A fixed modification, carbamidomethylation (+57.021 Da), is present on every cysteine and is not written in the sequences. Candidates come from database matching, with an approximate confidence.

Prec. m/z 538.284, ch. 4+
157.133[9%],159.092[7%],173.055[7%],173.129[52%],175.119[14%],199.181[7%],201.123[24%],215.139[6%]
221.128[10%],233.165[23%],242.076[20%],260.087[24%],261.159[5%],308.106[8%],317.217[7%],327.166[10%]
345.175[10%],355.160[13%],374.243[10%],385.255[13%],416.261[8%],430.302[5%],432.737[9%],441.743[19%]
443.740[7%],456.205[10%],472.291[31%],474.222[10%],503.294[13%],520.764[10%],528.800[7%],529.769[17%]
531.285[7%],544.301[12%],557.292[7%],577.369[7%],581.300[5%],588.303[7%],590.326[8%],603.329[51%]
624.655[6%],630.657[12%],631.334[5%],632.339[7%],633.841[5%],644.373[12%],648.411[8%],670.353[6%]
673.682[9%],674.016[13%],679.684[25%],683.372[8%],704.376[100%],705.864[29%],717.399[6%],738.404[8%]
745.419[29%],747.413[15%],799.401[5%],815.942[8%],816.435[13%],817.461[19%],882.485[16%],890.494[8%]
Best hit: IFCVHGGLSPSIHTLDQIR, very strong
Molecular formula: C95H152N28O27S
Monoisotopic mass: 2149.1102 Da
Bond coverage: 12 of 18
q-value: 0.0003
Source protein: Serine/threonine-protein phosphatase (PSYICH_LOCUS8968, A0A9P0D0X8)
Position in protein: 160-178
Species: Psylliodes chrysocephalus
Peak assignments: y1+ (175.12) | y3+ (416.26) | y4+ (531.29) | y5+ (644.37) | y6+ (745.42) | y7+ (882.49) | y7++ (441.74) | y10++ (590.33) | y11++ (633.84) | y14++ (747.41) | y15++ (815.94) | y15+++ (544.30) | y17+++ (630.66) | y18+++ (679.68) | b2+ (261.16) | y7-H2O++ (432.74) | y14-H2O++ (738.40) | a2+ (233.17)

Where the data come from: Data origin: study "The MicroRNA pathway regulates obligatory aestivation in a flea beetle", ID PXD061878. The sample was sourced from Psylliodes chrysocephalus. Sample conditions: material: whole body, adult females (pool of 4). Digestion: trypsin. Acquisition: HCD on Q Exactive.